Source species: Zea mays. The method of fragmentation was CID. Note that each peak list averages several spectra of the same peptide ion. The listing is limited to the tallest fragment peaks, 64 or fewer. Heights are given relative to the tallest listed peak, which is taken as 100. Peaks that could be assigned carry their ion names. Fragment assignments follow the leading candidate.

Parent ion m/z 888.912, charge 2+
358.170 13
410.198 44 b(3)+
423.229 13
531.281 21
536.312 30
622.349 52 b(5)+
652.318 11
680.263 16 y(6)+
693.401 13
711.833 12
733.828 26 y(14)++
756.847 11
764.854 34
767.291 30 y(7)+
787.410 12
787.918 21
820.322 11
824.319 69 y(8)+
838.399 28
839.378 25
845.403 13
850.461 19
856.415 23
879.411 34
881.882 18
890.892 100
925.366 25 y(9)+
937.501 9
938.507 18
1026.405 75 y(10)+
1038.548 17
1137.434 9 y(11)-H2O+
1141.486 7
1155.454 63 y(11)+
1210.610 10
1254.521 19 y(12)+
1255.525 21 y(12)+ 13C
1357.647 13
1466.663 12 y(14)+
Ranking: {"FYVLVETTGSDESSDK": "99%"}
PTMs: none | Matched intensity: 46%